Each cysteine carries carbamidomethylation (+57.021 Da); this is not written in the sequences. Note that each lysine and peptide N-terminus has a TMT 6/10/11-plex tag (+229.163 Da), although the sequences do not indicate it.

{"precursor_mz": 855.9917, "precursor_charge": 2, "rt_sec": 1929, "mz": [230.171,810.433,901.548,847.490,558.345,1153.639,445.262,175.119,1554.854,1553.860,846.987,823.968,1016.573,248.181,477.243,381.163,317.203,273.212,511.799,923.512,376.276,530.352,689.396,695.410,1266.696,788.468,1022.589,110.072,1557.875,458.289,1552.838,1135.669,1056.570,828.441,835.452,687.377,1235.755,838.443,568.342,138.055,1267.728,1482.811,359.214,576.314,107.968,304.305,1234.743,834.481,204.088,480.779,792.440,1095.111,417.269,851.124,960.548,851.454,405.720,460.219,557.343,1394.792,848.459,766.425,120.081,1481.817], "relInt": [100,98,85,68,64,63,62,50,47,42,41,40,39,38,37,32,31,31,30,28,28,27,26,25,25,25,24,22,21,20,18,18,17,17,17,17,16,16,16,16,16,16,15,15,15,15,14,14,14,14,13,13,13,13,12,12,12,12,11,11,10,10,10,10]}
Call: SQIHDIVLVGGSTR
P(correct): 0.99
Other contenders: none
Calculated mass: 1709.9627 Da | Mass error: +3.6 ppm | Bond coverage: 10 of 13 | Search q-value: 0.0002 | Measured neutral mass: 1709.969 Da | Stretches of unproven order: G10-T13
Ion assignments:
110.072  imm H
175.119  y1
230.171  tag ion
317.203  b1
417.269  a2
445.262  b2
460.219  y5-NH3
477.243  y5
511.799  b7++
530.352  a3
558.345  b3
568.342  b8++
576.314  y6
689.396  y7
695.410  b4
788.468  y8
810.433  b5
846.987  precursor-H2O++
847.490  precursor-NH3++
901.548  y9
923.512  b6
1016.573  y10
1022.589  b7
1135.669  b8
1153.639  y11
1234.743  b9
1235.755  b9 iso1
1394.792  y13

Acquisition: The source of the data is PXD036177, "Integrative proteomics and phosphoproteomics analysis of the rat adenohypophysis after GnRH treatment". Sample species: Rattus norvegicus. Adenohypophysis lysed in 8 M urea, reduced, alkylated, trypsin digested, TMT labelled, high-pH reverse-phase fractionated, IMAC phosphopeptide enrichment; EASY-nLC 1200 nanoLC coupled to Q Exactive HF-X, DDA, MaxQuant. Recorded for this sample: material: adenohypophysis; multiplexed conditions: negative control and GnRH (gonadorelin) treated. The protein sample was treated with trypsin for digestion. MS2 fragmentation method: HCD.